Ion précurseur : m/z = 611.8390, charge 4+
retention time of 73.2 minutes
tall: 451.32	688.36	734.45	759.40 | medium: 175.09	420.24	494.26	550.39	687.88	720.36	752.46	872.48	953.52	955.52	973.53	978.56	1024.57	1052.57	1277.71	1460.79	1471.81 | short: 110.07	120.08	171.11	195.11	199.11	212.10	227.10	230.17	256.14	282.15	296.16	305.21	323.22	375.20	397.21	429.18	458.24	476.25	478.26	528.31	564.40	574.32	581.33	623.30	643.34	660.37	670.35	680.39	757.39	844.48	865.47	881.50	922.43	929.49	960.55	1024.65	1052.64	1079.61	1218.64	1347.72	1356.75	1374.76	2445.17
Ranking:
1. [+304.2071]-DGPNALTPPPTTPEW[+15.9949]VK[+304.2071], 90%
PTMs: a TMTpro tag on the N-terminus, oxidation on W15 and a TMTpro tag on K17
Molecular formula: C99[13C]14H176N22[15N]4O33
Theoretical neutral mass: 2443.3244 Da
Error: +1.0 ppm
Bond coverage: 14 of 16
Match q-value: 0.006
Neutral mass: 2443.327 Da
Order taken from the database: G2-P3, P10-T11
Peak labels:
759.40	b5
451.32	y1
688.36	b4
734.45	y3-18
550.39	y2
973.53	b7
978.56	y5
687.88	y9^2
1471.81	y10
872.48	b6
420.24	b1
955.52	b7-18
1277.71	y8
494.26	internal PPPTT
1052.57	b8-18
752.46	y3
199.11	internal TP
227.10	internal PE
429.18	internal PEW[+15.9949]
305.21	tag ion
1356.75	y9-18
623.30	internal PPTTPE
670.35	b4-18
171.11	internal TP-28
660.37	a4
397.21	internal PPTT
574.32	b3
1347.72	b11-18
195.11	internal PP
960.55	y5-18
844.48	a6
881.50	y4
212.10	internal PN
1079.61	y6
1374.76	y9
296.16	internal TPP

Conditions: The origin of the sample is Rattus norvegicus. Sample details: material: hippocampus; time: aged (70 weeks old at start); tmt mix: ethanol gavage and water gavage rats; fraction: 24. The digesting enzyme was trypsin. For these measurements the instrument was Q Exactive HF.